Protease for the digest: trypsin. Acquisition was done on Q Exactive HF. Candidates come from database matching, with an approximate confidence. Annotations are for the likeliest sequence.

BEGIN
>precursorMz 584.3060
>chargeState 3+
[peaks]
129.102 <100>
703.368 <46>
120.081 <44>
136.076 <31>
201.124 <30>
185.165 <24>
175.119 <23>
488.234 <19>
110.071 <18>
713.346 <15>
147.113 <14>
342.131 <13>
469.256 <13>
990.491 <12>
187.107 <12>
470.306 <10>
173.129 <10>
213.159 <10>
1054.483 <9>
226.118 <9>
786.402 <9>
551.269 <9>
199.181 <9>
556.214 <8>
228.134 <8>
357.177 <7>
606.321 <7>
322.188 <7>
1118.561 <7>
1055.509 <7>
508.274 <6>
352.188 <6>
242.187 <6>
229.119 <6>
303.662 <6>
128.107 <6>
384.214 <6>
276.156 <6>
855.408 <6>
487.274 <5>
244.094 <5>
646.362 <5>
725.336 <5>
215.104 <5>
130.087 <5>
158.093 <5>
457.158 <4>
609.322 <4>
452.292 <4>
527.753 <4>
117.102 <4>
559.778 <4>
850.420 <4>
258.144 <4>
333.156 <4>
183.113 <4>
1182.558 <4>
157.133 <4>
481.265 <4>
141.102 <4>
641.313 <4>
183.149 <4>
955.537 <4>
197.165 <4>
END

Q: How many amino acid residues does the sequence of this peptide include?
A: The peptide is 14 residues long.

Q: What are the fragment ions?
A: 175.12 -> y(1), 322.19 -> y(2), 469.26 -> y(3), 606.32 -> y(4), 303.66 -> y(4)++, 703.37 -> y(5), 352.19 -> y(5)++, 1054.48 -> y(8), 527.75 -> y(8)++, 1182.56 -> y(9), 641.31 -> y(10)++, 508.27 -> y(12)+++, 229.12 -> b(2), 470.31 -> b(4), 158.09 -> y(1)-NH3, 786.40 -> y(6)-CH4SO, 990.49 -> y(8)-CH4SO, 1118.56 -> y(9)-CH4SO, 452.29 -> b(4)-H2O, 201.12 -> a(2), 333.16 -> int QGF, 110.07 -> Imm-H, 120.08 -> Imm-F

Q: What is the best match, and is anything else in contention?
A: {"DLKLVQGFM(ox)PHFFR": "99%"}